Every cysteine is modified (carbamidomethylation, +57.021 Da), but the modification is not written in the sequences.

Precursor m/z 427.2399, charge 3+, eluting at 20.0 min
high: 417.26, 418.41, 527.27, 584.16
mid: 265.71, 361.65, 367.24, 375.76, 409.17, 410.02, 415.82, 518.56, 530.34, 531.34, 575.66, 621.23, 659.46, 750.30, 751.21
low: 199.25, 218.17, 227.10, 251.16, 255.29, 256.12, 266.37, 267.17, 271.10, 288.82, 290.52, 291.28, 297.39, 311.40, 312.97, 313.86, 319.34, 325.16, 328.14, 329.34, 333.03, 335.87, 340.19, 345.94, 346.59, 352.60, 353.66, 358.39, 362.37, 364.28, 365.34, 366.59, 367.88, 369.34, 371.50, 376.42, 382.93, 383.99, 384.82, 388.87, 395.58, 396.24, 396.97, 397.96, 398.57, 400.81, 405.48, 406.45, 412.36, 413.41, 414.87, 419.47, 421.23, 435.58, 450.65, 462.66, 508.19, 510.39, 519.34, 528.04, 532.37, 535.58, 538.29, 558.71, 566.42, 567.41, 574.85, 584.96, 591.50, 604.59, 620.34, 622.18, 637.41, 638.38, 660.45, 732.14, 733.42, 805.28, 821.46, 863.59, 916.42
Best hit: ILHEQELAQAK
Assignment confidence: 99%
Molecular formula: C56H94N16O18
Monoisotopic mass: 1278.6932 Da
Cleavages seen: 7 of 10
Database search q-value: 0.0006
From protein: Mitochondrial processing peptidase, beta subunit, putative (Tb05.28F8.230, Q57W51)
Residues: 391-401
Species: Trypanosoma brucei
Ions assigned: 417.26: y4+, 584.16: y10++, 527.27: y9++, 375.76: b6++, 530.34: y5+, 750.30: b6+, 518.56: y9-H2O++ or y9-NH3++, 531.34: y5+ 13C, 265.71: y5++, 659.46: y6+, 751.21: b6+ 13C, 621.23: b5+, 574.85: y10-H2O++, 660.45: y6+ 13C, 218.17: y2+, 364.28: b3+, 227.10: b2+, 622.18: b5+ 13C

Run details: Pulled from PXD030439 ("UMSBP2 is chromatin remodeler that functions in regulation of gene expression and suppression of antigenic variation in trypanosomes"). The sample was obtained from Trypanosoma brucei. Sample details: material: cell lysate; treatment: affinity pull-down with TbUMSBP2 bait; extract: high-salt eluate, SDS-PAGE gel band, tryptic digest. Digestion of the proteins employed trypsin. The instrument was LTQ Orbitrap, and the fragmentation method was CID. The fragment scans are low resolution (about ±0.5 m/z).